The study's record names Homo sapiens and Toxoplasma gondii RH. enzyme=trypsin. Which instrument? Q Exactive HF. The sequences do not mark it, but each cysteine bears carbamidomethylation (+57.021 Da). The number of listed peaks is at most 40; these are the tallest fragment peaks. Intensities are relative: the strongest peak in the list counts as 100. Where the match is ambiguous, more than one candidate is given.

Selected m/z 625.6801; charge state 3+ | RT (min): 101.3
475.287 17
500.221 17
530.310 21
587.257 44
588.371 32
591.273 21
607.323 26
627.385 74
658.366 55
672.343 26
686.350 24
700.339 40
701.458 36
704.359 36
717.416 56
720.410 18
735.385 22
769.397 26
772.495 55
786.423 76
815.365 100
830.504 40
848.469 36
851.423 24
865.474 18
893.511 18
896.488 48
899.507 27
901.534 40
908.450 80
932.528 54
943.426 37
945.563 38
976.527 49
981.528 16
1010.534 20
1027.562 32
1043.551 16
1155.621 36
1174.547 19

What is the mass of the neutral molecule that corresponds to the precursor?
1874.018 Da, obtained as 3 × (m/z − 1.00728).

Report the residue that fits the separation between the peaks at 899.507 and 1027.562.
The distance between the peaks is 128.055, which fits the residue mass of glutamine (Q), 128.059.

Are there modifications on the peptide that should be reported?
The answer is no.

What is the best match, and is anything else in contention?
LQLDHLQQLQQQVQR
How sure: 0.99
Alternatives: none

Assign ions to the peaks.
786.423 -> y_6, 658.366 -> y_5, 976.527 -> b_8, 1155.621 -> y_9, 848.469 -> b_7, 1027.562 -> y_8, 899.507 -> y_7, 607.323 -> b_5, 769.397 -> y_6-NH3, 530.310 -> y_4, 1010.534 -> y_8-NH3, 720.410 -> b_6

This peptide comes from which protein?
PLU-1 family protein (TGVEG_253750, V4Z4I1, Toxoplasma gondii), residues 8012 to 8026; it is shared, with other genes numbering 1.

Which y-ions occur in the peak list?
y4, y5, y6, y7, y8 and y9.

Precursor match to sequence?
That is an error of +3.3 ppm, since the calculated m/z is 625.6780.

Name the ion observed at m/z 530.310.
That peak, m/z 530.310, is y_4: the last 4 residues (QVQR), charge 1+.